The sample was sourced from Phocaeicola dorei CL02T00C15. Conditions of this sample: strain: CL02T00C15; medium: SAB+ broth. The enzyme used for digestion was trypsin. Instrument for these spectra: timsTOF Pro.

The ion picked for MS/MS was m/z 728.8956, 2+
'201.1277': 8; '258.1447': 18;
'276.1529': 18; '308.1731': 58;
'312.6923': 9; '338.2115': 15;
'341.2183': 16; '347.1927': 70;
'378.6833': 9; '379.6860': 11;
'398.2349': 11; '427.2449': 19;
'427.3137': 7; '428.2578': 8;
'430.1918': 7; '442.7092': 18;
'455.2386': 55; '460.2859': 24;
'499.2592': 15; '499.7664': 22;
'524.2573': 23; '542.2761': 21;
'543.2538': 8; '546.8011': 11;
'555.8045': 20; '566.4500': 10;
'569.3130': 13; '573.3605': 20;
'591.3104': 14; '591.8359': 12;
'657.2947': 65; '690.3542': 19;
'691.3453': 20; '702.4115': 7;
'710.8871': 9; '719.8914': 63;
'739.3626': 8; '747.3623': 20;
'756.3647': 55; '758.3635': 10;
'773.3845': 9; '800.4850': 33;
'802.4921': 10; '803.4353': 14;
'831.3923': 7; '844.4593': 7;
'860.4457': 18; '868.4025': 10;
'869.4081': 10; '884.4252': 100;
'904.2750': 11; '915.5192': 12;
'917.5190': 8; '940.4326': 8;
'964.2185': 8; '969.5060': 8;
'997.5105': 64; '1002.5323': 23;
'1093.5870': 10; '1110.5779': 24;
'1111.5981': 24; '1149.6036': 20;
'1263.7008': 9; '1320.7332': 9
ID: HGLFSDVQILAEK, 0.50; HGLFSDVQIIAEK, 0.50
Measured neutral mass: 1455.777 Da
Marked peaks, assuming the first:
276.1529  y2
347.1927  y3
573.3605  y5
800.4850  y7
915.5192  y8
1002.5323  y9
1149.6036  y10
308.1731  b3
455.2386  b4
542.2761  b5
657.2947  b6
756.3647  b7
378.6833  b7^2
884.4252  b8
442.7092  b8^2
997.5105  b9
499.2592  b9^2
1110.5779  b10
555.8045  b10^2
591.3104  b11^2
258.1447  y2-H2O
524.2573  b5-H2O
1093.5870  b10-NH3
546.8011  b10-H2O^2
427.2449  a4
969.5060  a9
719.8914  p-H2O^2
341.2183  VQI internal
430.1918  SDVQ internal